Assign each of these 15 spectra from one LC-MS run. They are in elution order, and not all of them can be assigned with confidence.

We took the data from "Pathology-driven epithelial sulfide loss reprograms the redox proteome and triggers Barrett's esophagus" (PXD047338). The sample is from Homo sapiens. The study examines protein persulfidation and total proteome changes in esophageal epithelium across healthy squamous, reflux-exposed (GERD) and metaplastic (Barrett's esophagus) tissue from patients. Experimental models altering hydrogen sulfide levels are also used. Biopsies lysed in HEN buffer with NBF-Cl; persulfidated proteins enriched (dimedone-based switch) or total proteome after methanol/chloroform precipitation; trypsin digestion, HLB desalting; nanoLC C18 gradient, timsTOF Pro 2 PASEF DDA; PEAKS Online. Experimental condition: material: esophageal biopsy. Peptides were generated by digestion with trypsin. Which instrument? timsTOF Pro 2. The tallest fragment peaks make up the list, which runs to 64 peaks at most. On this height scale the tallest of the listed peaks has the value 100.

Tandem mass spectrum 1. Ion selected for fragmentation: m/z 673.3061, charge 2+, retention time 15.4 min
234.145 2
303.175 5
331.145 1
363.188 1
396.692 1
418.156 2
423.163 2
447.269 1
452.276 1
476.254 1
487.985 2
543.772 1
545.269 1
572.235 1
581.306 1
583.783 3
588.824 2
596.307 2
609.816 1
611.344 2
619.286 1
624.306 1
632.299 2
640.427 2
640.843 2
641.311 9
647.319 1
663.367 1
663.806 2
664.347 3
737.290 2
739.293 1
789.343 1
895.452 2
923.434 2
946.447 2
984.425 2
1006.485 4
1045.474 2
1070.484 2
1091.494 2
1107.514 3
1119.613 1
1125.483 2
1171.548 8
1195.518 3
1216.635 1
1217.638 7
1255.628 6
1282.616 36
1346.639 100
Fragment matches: 234.145 = y2 +SK, 363.188 = y3 +E, 1070.484 = y9, 737.290 = b6, 1006.485 = y9-CH4SO, 641.311 = precursor-CH4SO(2+)
Candidate sequences:
  M(ox)KM(ox)GQEFVESK, probability 0.90
Intensity explained: 8%; Cleavages seen: 4 of 10; Source protein: Actin-binding protein WASF2 (WASF2, Q9Y6W5); Protein's organism: Homo sapiens

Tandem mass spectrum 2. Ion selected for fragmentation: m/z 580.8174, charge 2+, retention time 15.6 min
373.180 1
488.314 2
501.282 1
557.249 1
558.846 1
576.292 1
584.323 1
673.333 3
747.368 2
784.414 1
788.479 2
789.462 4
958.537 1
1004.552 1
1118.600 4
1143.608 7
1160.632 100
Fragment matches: 488.314 = y4, 788.479 = y7 +KGD, 1004.552 = y9 +TD, 373.180 = b3 +RTD, 501.282 = b4 +K, 673.333 = b6 +GD
Candidate sequences:
  RTDKGDLSLR, probability 0.90
Intensity explained: 8%; Cleavages seen: 4 of 9; Source protein: Tumor-associated calcium signal transducer 2 (TACSTD2, P09758); Protein's organism: Homo sapiens

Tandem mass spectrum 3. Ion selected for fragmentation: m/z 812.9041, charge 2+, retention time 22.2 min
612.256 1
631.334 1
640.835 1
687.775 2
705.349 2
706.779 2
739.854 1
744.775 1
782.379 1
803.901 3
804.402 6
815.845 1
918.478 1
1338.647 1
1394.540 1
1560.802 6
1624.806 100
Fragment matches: 1338.647 = y11, 705.349 = y12(2+) +A, 918.478 = b8, 739.854 = b13(2+), 803.901 = precursor-H2O(2+), 804.402 = precursor-NH3(2+), 1624.806 = precursor
Candidate sequences:
  SKAELM(ox)EISEDKTK, probability 0.90
Intensity explained: 87%; Cleavages seen: 4 of 13; Source protein: Lupus La protein (SSB, P05455); Protein's organism: Homo sapiens

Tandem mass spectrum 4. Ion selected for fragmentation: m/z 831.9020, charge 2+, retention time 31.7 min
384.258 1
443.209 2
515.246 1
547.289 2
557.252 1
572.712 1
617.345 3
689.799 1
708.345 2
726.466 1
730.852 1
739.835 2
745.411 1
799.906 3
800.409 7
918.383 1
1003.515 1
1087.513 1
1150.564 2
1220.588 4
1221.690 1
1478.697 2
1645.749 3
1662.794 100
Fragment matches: 745.411 = y6, 1220.588 = y10, 1478.697 = y12 +EE, 739.835 = y12(2+), 443.209 = b4, 918.383 = b8, 1662.794 = precursor
Candidate sequences:
  ALEEAM(ox)EQKAELER, probability 0.60

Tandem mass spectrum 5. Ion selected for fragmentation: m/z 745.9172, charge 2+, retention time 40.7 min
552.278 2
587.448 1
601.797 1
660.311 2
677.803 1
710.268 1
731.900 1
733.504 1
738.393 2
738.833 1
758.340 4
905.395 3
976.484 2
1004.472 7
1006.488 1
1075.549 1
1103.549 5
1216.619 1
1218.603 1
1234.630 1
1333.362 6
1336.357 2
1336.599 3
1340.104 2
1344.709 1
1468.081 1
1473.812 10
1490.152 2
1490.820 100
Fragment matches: 733.504 = y6, 758.340 = b7, 905.395 = b8 +F, 1004.472 = b9 +V, 1103.549 = b10 +V, 552.278 = b10(2+), 1216.619 = b11 +L, 1344.709 = b12 +K, 976.484 = a9, 1075.549 = a10, 1490.820 = precursor
Candidate sequences:
  RTAAENDFVVLKK, probability 0.90
Intensity explained: 76%; Cleavages seen: 6 of 12; Source protein: Keratin, type II cytoskeletal 4 (KRT4, P19013); Protein's organism: Homo sapiens

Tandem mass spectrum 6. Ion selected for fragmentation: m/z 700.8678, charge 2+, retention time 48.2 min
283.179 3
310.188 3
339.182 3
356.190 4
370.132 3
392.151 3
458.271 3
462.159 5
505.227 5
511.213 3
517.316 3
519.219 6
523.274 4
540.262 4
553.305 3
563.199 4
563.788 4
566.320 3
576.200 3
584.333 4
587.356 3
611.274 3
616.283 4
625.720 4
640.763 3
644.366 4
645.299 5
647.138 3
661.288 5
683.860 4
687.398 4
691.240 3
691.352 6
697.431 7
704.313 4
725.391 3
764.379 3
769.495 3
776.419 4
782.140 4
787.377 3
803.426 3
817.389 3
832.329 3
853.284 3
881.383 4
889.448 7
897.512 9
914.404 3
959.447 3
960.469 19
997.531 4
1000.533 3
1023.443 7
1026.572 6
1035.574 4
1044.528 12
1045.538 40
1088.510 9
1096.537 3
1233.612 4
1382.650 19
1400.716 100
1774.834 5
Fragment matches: 704.313 = y6, 817.389 = y7 +I, 1088.510 = y10 +EAA, 584.333 = b6, 697.431 = b7 +I, 897.512 = b9 +AE, 566.320 = b6-H2O, 1400.716 = precursor
Candidate sequences:
  AKLEAAIAEAEER, probability 0.90
Intensity explained: 32%; Cleavages seen: 4 of 12; Source protein: Keratin, type II cytoskeletal 7 (KRT7, P08729); Protein's organism: Homo sapiens

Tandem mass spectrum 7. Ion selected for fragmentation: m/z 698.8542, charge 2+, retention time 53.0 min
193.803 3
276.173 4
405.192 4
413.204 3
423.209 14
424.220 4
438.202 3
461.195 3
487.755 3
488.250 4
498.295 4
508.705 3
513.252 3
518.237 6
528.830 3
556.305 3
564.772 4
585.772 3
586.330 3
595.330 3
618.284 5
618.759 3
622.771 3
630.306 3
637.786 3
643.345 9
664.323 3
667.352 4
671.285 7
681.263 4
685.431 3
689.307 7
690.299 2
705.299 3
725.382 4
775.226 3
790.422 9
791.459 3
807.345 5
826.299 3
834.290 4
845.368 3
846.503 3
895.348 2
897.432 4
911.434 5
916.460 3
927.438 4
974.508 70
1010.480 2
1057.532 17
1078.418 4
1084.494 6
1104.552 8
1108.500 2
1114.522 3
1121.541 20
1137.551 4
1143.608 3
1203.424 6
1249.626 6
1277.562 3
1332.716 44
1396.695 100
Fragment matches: 586.330 = y6, 643.345 = y7 +G, 790.422 = y8 +F, 974.508 = y10 +PS, 487.755 = y10(2+), 1121.541 = y11 +M(ox), 1249.626 = y12 +K, 276.173 = b2 +FK, 423.209 = b3 +M(ox), 405.192 = b3-H2O, 488.250 = internal PSFGV
Candidate sequences:
  FKM(ox)PSFGVSAPGR, probability 0.99
Intensity explained: 30%; Cleavages seen: 6 of 12; Source protein: Protein AHNAK2 (AHNAK2, Q8IVF2); Protein's organism: Homo sapiens

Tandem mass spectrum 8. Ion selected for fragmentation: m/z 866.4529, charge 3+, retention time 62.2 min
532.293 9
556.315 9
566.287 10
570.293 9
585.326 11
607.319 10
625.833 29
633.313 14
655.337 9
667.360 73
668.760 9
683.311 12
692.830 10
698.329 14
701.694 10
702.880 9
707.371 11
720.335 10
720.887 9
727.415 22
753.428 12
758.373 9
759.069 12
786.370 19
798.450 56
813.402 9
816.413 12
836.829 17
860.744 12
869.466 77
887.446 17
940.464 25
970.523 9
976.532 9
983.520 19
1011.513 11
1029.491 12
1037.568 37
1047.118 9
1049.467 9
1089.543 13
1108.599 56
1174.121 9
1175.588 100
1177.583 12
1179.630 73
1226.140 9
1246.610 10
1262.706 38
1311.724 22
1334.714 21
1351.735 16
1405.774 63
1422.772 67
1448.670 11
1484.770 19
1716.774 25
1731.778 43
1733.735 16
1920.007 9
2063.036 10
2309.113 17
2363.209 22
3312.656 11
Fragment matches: 633.313 = y7, 1175.588 = y13, 1246.610 = y14 +A, 585.326 = b7, 727.415 = b9 +AA, 798.450 = b10 +A, 869.466 = b11 +A, 1037.568 = b13 +PA, 1108.599 = b14 +A, 1179.630 = b15 +A, 625.833 = b16(2+) +A, 1351.735 = b17 +T, 1422.772 = b18 +A, 1226.140 = b30(2+), 1334.714 = b17-NH3, 667.360 = b17-H2O(2+), 702.880 = b18-H2O(2+), 2363.209 = b29-NH3
Candidate sequences:
  TKAAAAAAAAAPAAAATAPTTAATTAATAAQ, probability 0.90
Intensity explained: 51%; Cleavages seen: 12 of 30; Source protein: Signal recognition particle 14 kDa protein (SRP14, P37108); Protein's organism: Homo sapiens

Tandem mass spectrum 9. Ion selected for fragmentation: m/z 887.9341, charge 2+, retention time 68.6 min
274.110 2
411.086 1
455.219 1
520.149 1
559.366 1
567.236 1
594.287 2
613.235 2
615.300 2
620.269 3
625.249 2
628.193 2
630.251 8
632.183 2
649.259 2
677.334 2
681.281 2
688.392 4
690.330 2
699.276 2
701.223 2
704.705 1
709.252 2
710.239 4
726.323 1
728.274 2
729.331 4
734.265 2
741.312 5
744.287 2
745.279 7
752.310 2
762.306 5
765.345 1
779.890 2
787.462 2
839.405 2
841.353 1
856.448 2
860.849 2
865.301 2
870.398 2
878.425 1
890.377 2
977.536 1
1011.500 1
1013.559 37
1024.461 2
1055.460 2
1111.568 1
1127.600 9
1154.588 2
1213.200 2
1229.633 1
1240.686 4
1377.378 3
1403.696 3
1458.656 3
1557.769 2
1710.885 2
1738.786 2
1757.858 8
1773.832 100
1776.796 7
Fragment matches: 688.392 = y6, 787.462 = y7 +V, 1013.559 = y9 +PE, 1127.600 = y10 +N, 1240.686 = y11 +L, 779.890 = y14(2+) +GM(ox)N, 762.306 = b7, 630.251 = b6-H2O, 744.287 = b7-H2O, 745.279 = b7-NH3, 841.353 = b8-H2O
Candidate sequences:
  ESGM(ox)NLNPEVEGTLIR, probability 0.90
Intensity explained: 28%; Cleavages seen: 6 of 15; Source protein: Ribosome-recycling factor, mitochondrial (MRRF, Q96E11); Protein's organism: Homo sapiens

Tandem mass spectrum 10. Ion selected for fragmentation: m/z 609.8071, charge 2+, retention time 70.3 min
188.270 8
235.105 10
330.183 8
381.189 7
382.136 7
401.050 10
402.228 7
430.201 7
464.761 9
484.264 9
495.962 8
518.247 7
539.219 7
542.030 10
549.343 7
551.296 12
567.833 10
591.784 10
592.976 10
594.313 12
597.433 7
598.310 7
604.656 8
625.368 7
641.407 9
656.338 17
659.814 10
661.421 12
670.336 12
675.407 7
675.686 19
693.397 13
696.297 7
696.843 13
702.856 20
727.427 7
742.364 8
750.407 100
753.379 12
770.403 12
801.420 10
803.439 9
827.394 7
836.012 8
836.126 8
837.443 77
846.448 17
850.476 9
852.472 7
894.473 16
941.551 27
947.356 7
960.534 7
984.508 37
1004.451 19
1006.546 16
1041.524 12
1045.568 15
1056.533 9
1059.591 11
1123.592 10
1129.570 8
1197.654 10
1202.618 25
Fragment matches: 594.313 = y6, 693.397 = y7 +V, 750.407 = y8 +G, 837.443 = y9 +S, 984.508 = y10 +F, 235.105 = b2 +YA
Candidate sequences:
  YAFSGVAFTGAK, probability 0.90
Intensity explained: 29%; Cleavages seen: 5 of 11; Source protein: Thymidylate kinase (DTYMK, P23919); Protein's organism: Homo sapiens

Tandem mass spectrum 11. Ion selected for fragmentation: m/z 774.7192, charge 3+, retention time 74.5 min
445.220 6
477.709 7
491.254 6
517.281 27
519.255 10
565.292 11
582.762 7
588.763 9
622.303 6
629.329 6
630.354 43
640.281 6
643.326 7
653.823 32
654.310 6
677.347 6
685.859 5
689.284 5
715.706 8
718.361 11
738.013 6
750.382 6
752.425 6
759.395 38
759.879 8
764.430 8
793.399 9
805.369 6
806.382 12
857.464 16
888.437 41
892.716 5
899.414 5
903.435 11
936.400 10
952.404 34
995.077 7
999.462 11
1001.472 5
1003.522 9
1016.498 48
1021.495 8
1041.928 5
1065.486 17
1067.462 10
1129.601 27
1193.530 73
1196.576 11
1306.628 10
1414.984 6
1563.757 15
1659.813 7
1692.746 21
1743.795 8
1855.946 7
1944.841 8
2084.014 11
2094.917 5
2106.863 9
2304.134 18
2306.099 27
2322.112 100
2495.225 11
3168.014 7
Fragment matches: 517.281 = y5, 630.354 = y6 +L, 759.395 = y7 +E, 888.437 = y8 +E, 1016.498 = y9 +Q, 1129.601 = y10 +L, 565.292 = y10(2+), 629.329 = y11(2+) +Q, 685.859 = y12(2+) +I, 805.369 = b7, 952.404 = b8 +M(ox), 1065.486 = b9 +I, 1193.530 = b10 +Q, 1306.628 = b11 +L, 653.823 = b11(2+), 1563.757 = b13 +QE, 1692.746 = b14 +E, 903.435 = b15(2+) +L, 999.462 = y9-NH3, 677.347 = y12-NH3(2+), 750.382 = y13-H2O(2+), 588.763 = b10-NH3(2+), 1001.472 = b18-NH3(2+), 2084.014 = b19-CH4SO, 2322.112 = precursor
Candidate sequences:
  LKSM(ox)EAEM(ox)IQLQEELAAAER, probability 0.90
Intensity explained: 65%; Cleavages seen: 9 of 19; Source protein: Myosin-9 (MYH9, P35579); Protein's organism: Homo sapiens

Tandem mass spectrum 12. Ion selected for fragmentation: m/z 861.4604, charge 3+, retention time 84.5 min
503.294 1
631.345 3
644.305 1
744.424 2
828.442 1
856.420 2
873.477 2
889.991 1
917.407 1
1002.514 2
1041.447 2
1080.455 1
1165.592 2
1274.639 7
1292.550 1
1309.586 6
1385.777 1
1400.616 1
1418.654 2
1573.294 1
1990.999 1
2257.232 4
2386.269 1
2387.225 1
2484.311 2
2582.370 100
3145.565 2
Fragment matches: 1385.777 = y13, 2257.232 = y21, 2386.269 = y22 +E, 828.442 = y23(3+) +P, 889.991 = b17(2+), 2582.370 = precursor
Candidate sequences:
  VPEPGYTKVPEPGSIKVPDQGFIK, probability 0.60

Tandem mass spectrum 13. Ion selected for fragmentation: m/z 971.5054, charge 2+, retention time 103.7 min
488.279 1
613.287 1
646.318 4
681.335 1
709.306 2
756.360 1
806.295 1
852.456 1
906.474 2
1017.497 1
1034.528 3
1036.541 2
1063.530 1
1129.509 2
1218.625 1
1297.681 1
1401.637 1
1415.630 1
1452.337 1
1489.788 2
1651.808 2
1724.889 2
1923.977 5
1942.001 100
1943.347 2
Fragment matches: 646.318 = y5, 906.474 = y7 +FL, 1034.528 = y8 +Q, 1489.788 = y12, 681.335 = b6, 1036.541 = b9 +KVQ, 1017.497 = y8-NH3, 1942.001 = precursor
Candidate sequences:
  FASFIDKVQFLEQQNK, probability 0.90
Intensity explained: 80%; Cleavages seen: 5 of 15; Source protein: Keratin, type II cytoskeletal 4 (KRT4, P19013); Protein's organism: Homo sapiens

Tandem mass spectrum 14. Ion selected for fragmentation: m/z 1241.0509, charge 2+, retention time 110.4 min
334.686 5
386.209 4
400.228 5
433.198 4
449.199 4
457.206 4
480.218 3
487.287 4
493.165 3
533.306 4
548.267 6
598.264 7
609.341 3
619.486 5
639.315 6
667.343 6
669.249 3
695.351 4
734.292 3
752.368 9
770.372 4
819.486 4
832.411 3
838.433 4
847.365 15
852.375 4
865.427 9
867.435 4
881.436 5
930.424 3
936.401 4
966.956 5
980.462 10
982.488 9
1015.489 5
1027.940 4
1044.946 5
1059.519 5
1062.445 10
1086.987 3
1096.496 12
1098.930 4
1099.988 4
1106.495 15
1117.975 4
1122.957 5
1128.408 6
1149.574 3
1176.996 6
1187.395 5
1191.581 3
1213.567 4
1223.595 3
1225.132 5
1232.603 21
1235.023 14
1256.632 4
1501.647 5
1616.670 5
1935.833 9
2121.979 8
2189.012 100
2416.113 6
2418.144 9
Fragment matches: 847.365 = y7, 1501.647 = y13, 1616.670 = y14 +D, 548.267 = b5, 752.368 = b7 +FG, 865.427 = b8 +L, 980.462 = b9 +D, 1059.519 = b10-H2O
Candidate sequences:
  GVVEYFGLDPEDVDVM(ox)M(ox)GTFTK, probability 0.90
Intensity explained: 14%; Cleavages seen: 5 of 21; Source protein: Serine palmitoyltransferase 2 (SPTLC2, O15270); Protein's organism: Homo sapiens

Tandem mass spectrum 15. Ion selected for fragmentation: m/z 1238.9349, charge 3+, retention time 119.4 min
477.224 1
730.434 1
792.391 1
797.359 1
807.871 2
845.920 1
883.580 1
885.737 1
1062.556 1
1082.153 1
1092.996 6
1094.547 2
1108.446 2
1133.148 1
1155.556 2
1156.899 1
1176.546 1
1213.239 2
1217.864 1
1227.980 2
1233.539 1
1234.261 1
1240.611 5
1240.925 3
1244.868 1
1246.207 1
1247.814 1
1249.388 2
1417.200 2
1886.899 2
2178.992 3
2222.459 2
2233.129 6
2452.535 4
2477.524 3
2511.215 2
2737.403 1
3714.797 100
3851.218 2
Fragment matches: 1092.996 = y20(2+), 2511.215 = y23 +GRI, 2737.403 = y25 +LL, 2233.129 = b22, 797.359 = y14-NH3(2+), 3714.797 = precursor
Candidate sequences:
  FTQAGSEVSALLGRIPSAVGYQPTLATDM(ox)GTM(ox)QER, probability 0.60